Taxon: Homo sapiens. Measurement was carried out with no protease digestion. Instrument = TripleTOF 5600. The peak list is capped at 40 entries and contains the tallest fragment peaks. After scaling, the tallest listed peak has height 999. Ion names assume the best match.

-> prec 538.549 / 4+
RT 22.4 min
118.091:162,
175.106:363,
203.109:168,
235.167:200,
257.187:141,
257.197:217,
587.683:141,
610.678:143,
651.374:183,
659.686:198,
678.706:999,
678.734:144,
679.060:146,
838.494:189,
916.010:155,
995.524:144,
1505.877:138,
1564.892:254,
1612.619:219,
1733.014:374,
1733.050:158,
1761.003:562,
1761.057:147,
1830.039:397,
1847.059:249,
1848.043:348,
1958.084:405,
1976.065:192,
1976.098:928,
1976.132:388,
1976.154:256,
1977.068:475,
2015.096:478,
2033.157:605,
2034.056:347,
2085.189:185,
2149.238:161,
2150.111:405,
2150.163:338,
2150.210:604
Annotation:
y2	175.11
b15^3	587.68
b17^3	659.69
b18^3	678.71
y8-H2O	838.49
b16-NH3^2	916.01
b13	1564.89
a15	1733.01
b15	1761.00
b16-H2O	1830.04
b16	1848.04
b17	1977.07
b18	2034.06
Sequences that fit: {"NPLGRKVNWMVRLPVSEGV": "strong"}
Modifications: none; Monoisotopic mass: 2150.1783 Da; Bond coverage: 5 of 18; Protein: Lysosomal alpha-mannosidase (MAN2B1, O00754); Residues: 516-534; Taxon: Homo sapiens; Measured neutral mass: 2150.167 Da